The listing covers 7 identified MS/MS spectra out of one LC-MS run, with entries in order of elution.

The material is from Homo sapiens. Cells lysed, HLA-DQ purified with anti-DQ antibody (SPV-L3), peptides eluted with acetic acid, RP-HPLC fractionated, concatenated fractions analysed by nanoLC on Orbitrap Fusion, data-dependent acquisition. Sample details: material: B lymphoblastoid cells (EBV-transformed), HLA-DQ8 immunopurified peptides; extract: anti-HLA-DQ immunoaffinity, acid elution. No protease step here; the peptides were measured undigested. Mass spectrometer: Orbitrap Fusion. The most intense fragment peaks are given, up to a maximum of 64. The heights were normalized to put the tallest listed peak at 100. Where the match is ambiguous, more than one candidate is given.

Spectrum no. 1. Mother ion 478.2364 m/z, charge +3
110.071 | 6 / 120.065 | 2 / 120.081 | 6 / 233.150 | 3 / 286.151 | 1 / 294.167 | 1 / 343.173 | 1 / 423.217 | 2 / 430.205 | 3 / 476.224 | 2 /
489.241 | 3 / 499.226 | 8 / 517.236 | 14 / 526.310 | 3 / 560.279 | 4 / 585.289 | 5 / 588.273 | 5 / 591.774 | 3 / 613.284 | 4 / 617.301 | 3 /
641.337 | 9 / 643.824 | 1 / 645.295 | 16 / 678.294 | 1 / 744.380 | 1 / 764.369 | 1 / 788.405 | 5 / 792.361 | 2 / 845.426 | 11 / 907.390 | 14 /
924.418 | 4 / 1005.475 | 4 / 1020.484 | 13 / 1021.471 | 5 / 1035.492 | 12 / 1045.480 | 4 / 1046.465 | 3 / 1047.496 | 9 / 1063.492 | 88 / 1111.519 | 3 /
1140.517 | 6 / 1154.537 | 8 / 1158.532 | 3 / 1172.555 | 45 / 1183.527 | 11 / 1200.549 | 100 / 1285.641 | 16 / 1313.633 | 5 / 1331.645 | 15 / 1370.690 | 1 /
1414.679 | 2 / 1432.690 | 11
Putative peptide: [+42.0106]-SRGSSAGFDRHIT
How sure: 99%
Theoretical neutral mass: 1431.6855 Da
Precursor mass error: +1.3 ppm
Stretches of unproven order: S1-R2
Peak annotations:
110.071 | 6 (imm. H) / 120.065 | 2 (y1) / 120.081 | 6 (imm. F) / 233.150 | 3 (y2) / 286.151 | 1 (b2) / 294.167 | 1 (internal-RH) / 343.173 | 1 (b3) / 423.217 | 2 (y7^2) / 430.205 | 3 (b4) / 476.224 | 2 (internal-GFDR) /
489.241 | 3 (a5) / 499.226 | 8 (b5-H2O) / 517.236 | 14 (b5) / 526.310 | 3 (y4) / 560.279 | 4 (a6) / 585.289 | 5 (?) / 588.273 | 5 (b6) / 591.774 | 3 (b11-H2O^2) / 613.284 | 4 (?) / 617.301 | 3 (a7) /
641.337 | 9 (y5) / 643.824 | 1 (?) / 645.295 | 16 (b7) / 678.294 | 1 (?) / 744.380 | 1 (?) / 764.369 | 1 (a8) / 788.405 | 5 (y6) / 792.361 | 2 (b8) / 845.426 | 11 (y7) / 907.390 | 14 (b9) /
924.418 | 4 (?) / 1005.475 | 4 (?) / 1020.484 | 13 (?) / 1021.471 | 5 (?) / 1035.492 | 12 (a10) / 1045.480 | 4 (b10-H2O) / 1046.465 | 3 (b10-NH3) / 1047.496 | 9 (?) / 1063.492 | 88 (b10) / 1111.519 | 3 (?) /
1140.517 | 6 (?) / 1154.537 | 8 (?) / 1158.532 | 3 (?) / 1172.555 | 45 (a11) / 1183.527 | 11 (b11-NH3) / 1200.549 | 100 (b11) / 1285.641 | 16 (y12-H2O) / 1313.633 | 5 (b12) / 1331.645 | 15 (?) / 1370.690 | 1 (?) /
1414.679 | 2 (?) / 1432.690 | 11 (parent)

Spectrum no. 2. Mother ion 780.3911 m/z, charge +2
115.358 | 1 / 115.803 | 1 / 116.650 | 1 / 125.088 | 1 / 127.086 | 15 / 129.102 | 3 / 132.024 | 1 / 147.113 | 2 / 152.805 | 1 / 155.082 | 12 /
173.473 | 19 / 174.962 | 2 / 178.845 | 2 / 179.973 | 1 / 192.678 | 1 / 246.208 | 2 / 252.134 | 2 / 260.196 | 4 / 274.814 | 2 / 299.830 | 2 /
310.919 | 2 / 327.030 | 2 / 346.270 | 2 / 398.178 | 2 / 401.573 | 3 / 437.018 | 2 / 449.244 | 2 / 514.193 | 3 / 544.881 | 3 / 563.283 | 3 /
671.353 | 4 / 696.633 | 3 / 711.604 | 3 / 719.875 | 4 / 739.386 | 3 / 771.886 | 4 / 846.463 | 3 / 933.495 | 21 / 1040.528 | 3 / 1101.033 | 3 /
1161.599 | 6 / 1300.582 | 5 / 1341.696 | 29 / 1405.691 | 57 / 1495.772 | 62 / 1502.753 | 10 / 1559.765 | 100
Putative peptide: GPPM[+15.9949]DISNKASGEIK
How sure: 99%
Theoretical neutral mass: 1558.7661 Da
Precursor mass error: +1.0 ppm
Stretches of unproven order: N8-E13
Peak annotations:
115.358 | 1 (?) / 115.803 | 1 (?) / 116.650 | 1 (?) / 125.088 | 1 (?) / 127.086 | 15 (a2) / 129.102 | 3 (y1-H2O) / 132.024 | 1 (?) / 147.113 | 2 (y1) / 152.805 | 1 (?) / 155.082 | 12 (b2) /
173.473 | 19 (?) / 174.962 | 2 (?) / 178.845 | 2 (?) / 179.973 | 1 (?) / 192.678 | 1 (?) / 246.208 | 2 (?) / 252.134 | 2 (b3) / 260.196 | 4 (y2) / 274.814 | 2 (?) / 299.830 | 2 (?) /
310.919 | 2 (?) / 327.030 | 2 (?) / 346.270 | 2 (?) / 398.178 | 2 (?) / 401.573 | 3 (?) / 437.018 | 2 (?) / 449.244 | 2 (?) / 514.193 | 3 (b5) / 544.881 | 3 (?) / 563.283 | 3 (b6-CH4SO) /
671.353 | 4 (?) / 696.633 | 3 (?) / 711.604 | 3 (?) / 719.875 | 4 (?) / 739.386 | 3 (?) / 771.886 | 4 (parent-NH3^2) / 846.463 | 3 (y8) / 933.495 | 21 (y9) / 1040.528 | 3 (?) / 1101.033 | 3 (?) /
1161.599 | 6 (y11) / 1300.582 | 5 (b13) / 1341.696 | 29 (y13-CH4SO) / 1405.691 | 57 (y13) / 1495.772 | 62 (?) / 1502.753 | 10 (y14) / 1559.765 | 100 (parent)

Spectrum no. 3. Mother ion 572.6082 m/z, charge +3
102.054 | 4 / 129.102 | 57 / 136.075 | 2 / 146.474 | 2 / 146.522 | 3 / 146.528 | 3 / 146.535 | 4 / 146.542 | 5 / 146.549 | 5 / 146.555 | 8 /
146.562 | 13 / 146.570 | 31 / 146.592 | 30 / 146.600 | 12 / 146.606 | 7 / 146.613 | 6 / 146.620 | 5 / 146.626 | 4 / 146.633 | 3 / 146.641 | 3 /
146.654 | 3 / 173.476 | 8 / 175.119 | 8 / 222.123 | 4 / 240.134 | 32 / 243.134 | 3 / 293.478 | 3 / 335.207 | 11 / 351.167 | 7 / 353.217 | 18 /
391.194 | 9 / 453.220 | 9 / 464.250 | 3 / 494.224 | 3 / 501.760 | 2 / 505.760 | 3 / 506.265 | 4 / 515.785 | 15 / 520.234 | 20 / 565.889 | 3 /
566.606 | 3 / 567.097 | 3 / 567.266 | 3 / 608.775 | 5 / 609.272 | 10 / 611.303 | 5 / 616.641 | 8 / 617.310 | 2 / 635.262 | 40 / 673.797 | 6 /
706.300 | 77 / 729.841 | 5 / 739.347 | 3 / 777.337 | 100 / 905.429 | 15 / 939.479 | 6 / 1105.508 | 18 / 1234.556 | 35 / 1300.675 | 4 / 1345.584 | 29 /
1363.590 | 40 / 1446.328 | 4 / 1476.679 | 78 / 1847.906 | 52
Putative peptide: [-17.0265]-QKLEEAEKAADESER
How sure: 99%
Theoretical neutral mass: 1714.8010 Da
Precursor mass error: +1.0 ppm
Stretches of unproven order: Q1-K2, A6-E7, S13-E14
Peak annotations:
102.054 | 4 (imm. E) / 129.102 | 57 (?) / 136.075 | 2 (?) / 146.474 | 2 (?) / 146.522 | 3 (?) / 146.528 | 3 (?) / 146.535 | 4 (?) / 146.542 | 5 (?) / 146.549 | 5 (?) / 146.555 | 8 (?) /
146.562 | 13 (?) / 146.570 | 31 (?) / 146.592 | 30 (?) / 146.600 | 12 (?) / 146.606 | 7 (?) / 146.613 | 6 (?) / 146.620 | 5 (?) / 146.626 | 4 (?) / 146.633 | 3 (?) / 146.641 | 3 (?) /
146.654 | 3 (?) / 173.476 | 8 (?) / 175.119 | 8 (y1) / 222.123 | 4 (b2-H2O) / 240.134 | 32 (b2) / 243.134 | 3 (internal-LE) / 293.478 | 3 (?) / 335.207 | 11 (b3-H2O) / 351.167 | 7 (?) / 353.217 | 18 (b3) /
391.194 | 9 (y3) / 453.220 | 9 (y8^2) / 464.250 | 3 (b4-H2O) / 494.224 | 3 (?) / 501.760 | 2 (?) / 505.760 | 3 (b9^2) / 506.265 | 4 (?) / 515.785 | 15 (?) / 520.234 | 20 (y4) / 565.889 | 3 (?) /
566.606 | 3 (parent-H2O^3) / 567.097 | 3 (?) / 567.266 | 3 (?) / 608.775 | 5 (y11-H2O^2) / 609.272 | 10 (y11-NH3^2) / 611.303 | 5 (b5) / 616.641 | 8 (?) / 617.310 | 2 (?) / 635.262 | 40 (y5) / 673.797 | 6 (?) /
706.300 | 77 (y6) / 729.841 | 5 (y13-H2O^2) / 739.347 | 3 (?) / 777.337 | 100 (y7) / 905.429 | 15 (y8) / 939.479 | 6 (b8) / 1105.508 | 18 (y10) / 1234.556 | 35 (y11) / 1300.675 | 4 (?) / 1345.584 | 29 (y12-H2O) /
1363.590 | 40 (y12) / 1446.328 | 4 (?) / 1476.679 | 78 (y13) / 1847.906 | 52 (?)

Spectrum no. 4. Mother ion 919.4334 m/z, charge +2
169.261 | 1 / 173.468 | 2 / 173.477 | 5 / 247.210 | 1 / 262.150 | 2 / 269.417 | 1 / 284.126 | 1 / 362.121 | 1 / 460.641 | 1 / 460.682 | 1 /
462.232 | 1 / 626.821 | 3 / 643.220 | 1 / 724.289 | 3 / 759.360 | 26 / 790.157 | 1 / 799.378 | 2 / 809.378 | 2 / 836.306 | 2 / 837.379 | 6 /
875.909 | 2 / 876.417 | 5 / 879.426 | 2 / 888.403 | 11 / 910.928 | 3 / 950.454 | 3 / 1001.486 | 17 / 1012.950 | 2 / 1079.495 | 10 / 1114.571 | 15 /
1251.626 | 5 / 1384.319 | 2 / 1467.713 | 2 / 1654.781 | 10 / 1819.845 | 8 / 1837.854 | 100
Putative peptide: SPGESEHLLEPAEAERS
How sure: 99%
Theoretical neutral mass: 1836.8490 Da
Precursor mass error: +1.8 ppm
Stretches of unproven order: P2-E4, S5-E6, P11-E13, A14-E15, R16-S17
Peak annotations:
169.261 | 1 (?) / 173.468 | 2 (?) / 173.477 | 5 (?) / 247.210 | 1 (?) / 262.150 | 2 (y2) / 269.417 | 1 (?) / 284.126 | 1 (internal-PGE) / 362.121 | 1 (?) / 460.641 | 1 (?) / 460.682 | 1 (?) /
462.232 | 1 (y4) / 626.821 | 3 (?) / 643.220 | 1 (?) / 724.289 | 3 (b7) / 759.360 | 26 (y7) / 790.157 | 1 (?) / 799.378 | 2 (?) / 809.378 | 2 (a8) / 836.306 | 2 (?) / 837.379 | 6 (b8) /
875.909 | 2 (y16^2) / 876.417 | 5 (?) / 879.426 | 2 (?) / 888.403 | 11 (y8) / 910.928 | 3 (?) / 950.454 | 3 (b9) / 1001.486 | 17 (y9) / 1012.950 | 2 (?) / 1079.495 | 10 (b10) / 1114.571 | 15 (y10) /
1251.626 | 5 (y11) / 1384.319 | 2 (?) / 1467.713 | 2 (y13) / 1654.781 | 10 (?) / 1819.845 | 8 (?) / 1837.854 | 100 (parent)

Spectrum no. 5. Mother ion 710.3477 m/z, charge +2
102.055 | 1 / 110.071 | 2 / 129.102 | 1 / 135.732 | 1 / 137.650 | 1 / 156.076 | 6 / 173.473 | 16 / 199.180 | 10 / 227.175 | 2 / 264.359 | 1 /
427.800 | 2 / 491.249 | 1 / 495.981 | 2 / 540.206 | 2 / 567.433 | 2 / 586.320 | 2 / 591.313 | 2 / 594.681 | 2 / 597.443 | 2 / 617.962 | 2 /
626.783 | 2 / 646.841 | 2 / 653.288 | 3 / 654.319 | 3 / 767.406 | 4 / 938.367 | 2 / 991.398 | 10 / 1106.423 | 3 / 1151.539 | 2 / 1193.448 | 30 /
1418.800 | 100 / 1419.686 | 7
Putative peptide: ESGEHIIAGAGELH
How sure: 90%
Theoretical neutral mass: 1418.6790 Da
Precursor mass error: +1.3 ppm
Stretches of unproven order: E1-H5, A8-E12
Peak annotations:
102.055 | 1 (a1) / 110.071 | 2 (imm. H) / 129.102 | 1 (?) / 135.732 | 1 (?) / 137.650 | 1 (?) / 156.076 | 6 (y1) / 173.473 | 16 (?) / 199.180 | 10 (?) / 227.175 | 2 (?) / 264.359 | 1 (?) /
427.800 | 2 (?) / 491.249 | 1 (?) / 495.981 | 2 (?) / 540.206 | 2 (b5) / 567.433 | 2 (?) / 586.320 | 2 (?) / 591.313 | 2 (?) / 594.681 | 2 (?) / 597.443 | 2 (?) / 617.962 | 2 (?) /
626.783 | 2 (?) / 646.841 | 2 (?) / 653.288 | 3 (b6) / 654.319 | 3 (y7) / 767.406 | 4 (y8) / 938.367 | 2 (?) / 991.398 | 10 (?) / 1106.423 | 3 (?) / 1151.539 | 2 (b12) / 1193.448 | 30 (?) /
1418.800 | 100 (?) / 1419.686 | 7 (parent)

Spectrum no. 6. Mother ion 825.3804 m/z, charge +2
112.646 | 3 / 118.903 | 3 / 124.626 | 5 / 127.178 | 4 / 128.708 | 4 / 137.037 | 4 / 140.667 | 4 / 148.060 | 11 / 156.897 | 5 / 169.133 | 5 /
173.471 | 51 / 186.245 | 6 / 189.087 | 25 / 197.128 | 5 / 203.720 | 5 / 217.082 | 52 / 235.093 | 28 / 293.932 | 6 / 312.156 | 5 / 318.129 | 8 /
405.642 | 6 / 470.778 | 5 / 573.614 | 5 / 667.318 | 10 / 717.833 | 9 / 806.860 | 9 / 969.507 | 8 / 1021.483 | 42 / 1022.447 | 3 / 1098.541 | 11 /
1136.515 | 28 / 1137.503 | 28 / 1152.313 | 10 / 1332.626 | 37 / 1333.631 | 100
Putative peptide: SETPVDVRVSSEESE
How sure: 90%
Theoretical neutral mass: 1648.7428 Da
Precursor mass error: +2.1 ppm
Stretches of unproven order: S1-E2, P4-V5, V7-E13
Peak annotations:
112.646 | 3 (?) / 118.903 | 3 (?) / 124.626 | 5 (?) / 127.178 | 4 (?) / 128.708 | 4 (?) / 137.037 | 4 (?) / 140.667 | 4 (?) / 148.060 | 11 (y1) / 156.897 | 5 (?) / 169.133 | 5 (internal-PV-CO) /
173.471 | 51 (?) / 186.245 | 6 (?) / 189.087 | 25 (a2) / 197.128 | 5 (internal-PV) / 203.720 | 5 (?) / 217.082 | 52 (b2) / 235.093 | 28 (y2) / 293.932 | 6 (?) / 312.156 | 5 (internal-PVD) / 318.129 | 8 (b3) /
405.642 | 6 (?) / 470.778 | 5 (?) / 573.614 | 5 (?) / 667.318 | 10 (?) / 717.833 | 9 (?) / 806.860 | 9 (?) / 969.507 | 8 (?) / 1021.483 | 42 (y9) / 1022.447 | 3 (?) / 1098.541 | 11 (?) /
1136.515 | 28 (y10) / 1137.503 | 28 (?) / 1152.313 | 10 (?) / 1332.626 | 37 (y12) / 1333.631 | 100 (?)

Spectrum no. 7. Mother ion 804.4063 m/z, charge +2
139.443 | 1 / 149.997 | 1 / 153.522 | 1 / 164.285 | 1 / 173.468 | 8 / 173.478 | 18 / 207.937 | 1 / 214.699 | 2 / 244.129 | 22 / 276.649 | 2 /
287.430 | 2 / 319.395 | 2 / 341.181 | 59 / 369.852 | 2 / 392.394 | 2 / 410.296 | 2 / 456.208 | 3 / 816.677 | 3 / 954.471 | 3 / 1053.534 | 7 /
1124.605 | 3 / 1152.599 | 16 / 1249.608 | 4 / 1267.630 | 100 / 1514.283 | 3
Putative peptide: IPGDRESQAVVDPPQ
How sure: 90%
Theoretical neutral mass: 1606.7951 Da
Precursor mass error: +1.8 ppm
Stretches of unproven order: I1-A9, P14-Q15
Peak annotations:
139.443 | 1 (?) / 149.997 | 1 (?) / 153.522 | 1 (?) / 164.285 | 1 (?) / 173.468 | 8 (?) / 173.478 | 18 (?) / 207.937 | 1 (?) / 214.699 | 2 (?) / 244.129 | 22 (y2) / 276.649 | 2 (?) /
287.430 | 2 (?) / 319.395 | 2 (?) / 341.181 | 59 (y3) / 369.852 | 2 (?) / 392.394 | 2 (?) / 410.296 | 2 (?) / 456.208 | 3 (y4) / 816.677 | 3 (?) / 954.471 | 3 (b9) / 1053.534 | 7 (b10) /
1124.605 | 3 (a11) / 1152.599 | 16 (b11) / 1249.608 | 4 (b12-H2O) / 1267.630 | 100 (b12) / 1514.283 | 3 (?)